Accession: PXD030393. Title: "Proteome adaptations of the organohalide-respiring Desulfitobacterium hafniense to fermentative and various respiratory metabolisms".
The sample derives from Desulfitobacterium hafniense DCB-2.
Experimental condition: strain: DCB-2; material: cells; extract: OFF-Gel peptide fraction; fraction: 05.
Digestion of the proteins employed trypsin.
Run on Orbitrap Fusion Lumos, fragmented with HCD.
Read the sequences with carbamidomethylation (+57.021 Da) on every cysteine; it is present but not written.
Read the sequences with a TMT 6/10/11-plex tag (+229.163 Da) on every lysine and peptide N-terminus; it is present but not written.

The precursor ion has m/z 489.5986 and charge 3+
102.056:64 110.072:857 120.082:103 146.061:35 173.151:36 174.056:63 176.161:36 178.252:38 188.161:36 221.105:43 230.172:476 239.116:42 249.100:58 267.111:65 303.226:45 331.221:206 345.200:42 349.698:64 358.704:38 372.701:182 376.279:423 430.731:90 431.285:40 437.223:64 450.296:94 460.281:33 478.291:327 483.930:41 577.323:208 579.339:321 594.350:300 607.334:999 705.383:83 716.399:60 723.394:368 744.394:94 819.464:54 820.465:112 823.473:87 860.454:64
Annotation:
mz,ion
376.279,y1+
594.350,y2+
723.394,y3+
860.454,y4+
430.731,y4++
331.221,b1+
478.291,b2+
607.334,b3+
744.394,b4+
372.701,b4++
437.223,b5++
577.323,y2-NH3+
705.383,y3-H2O+
460.281,b2-H2O+
303.226,a1+
450.296,a2+
579.339,a3+
716.399,a4+
239.116,int EH-CO
249.100,int EH-H2O
267.111,int EH
102.056,imm(E)
110.072,imm(H)
120.082,imm(F)
230.172,whole tag
Candidate sequences:
#1 TFEHEW(+31.99)K (fairly confident)
Mods: dioxidation on W6
Molecular formula: C62[13C]8H101N13[15N]2O19
Monoisotopic mass: 1465.7607 Da
Precursor mass error: +9.0 ppm
Matched intensity: 88%
Bonds covered: 6 of 6
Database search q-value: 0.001
Organism: Desulfitobacterium hafniense
Order not shown by the fragments: none